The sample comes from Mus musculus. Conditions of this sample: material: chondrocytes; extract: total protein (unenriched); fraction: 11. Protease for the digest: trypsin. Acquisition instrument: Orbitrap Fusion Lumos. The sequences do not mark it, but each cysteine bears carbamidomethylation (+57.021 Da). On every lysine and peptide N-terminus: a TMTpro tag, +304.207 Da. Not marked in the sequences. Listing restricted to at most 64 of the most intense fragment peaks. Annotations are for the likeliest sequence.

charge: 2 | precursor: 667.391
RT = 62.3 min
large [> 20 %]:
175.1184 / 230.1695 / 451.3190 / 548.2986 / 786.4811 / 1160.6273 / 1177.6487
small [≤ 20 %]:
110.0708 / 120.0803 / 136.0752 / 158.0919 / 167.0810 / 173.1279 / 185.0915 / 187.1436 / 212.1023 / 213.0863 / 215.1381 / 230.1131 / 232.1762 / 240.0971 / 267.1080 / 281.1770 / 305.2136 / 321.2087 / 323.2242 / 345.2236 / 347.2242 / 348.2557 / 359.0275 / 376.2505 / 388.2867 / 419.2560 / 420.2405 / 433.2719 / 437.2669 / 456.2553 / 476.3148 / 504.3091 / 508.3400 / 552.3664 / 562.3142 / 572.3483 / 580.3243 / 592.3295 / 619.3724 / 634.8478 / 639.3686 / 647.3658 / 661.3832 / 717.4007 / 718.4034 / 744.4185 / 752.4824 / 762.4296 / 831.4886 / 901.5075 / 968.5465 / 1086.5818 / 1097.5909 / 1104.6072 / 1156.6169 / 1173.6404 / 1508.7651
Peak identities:
* 175.1184 = y1 +R
* 345.2236 = y3 +GI
* 572.3483 = y5 +VQ
* 786.4811 = y7 +LT
* 901.5075 = y8 +D
* 433.2719 = b1 +Q
* 548.2986 = b2 +D
* 661.3832 = b3 +L
* 762.4296 = b4 +T
* 158.0919 = y1-NH3
* 456.2553 = y4-NH3
* 744.4185 = b4-H2O
* 305.2136 = tag ion
Top candidate: QDLTVQGIR (99%)
Modifications: only the fixed ones
Matched intensity: 21%
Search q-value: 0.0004
From protein: Leukocyte receptor cluster member 8 homolog (Leng8, Q8CBY3)
Species: Mus musculus
Observed mass: 1332.767 Da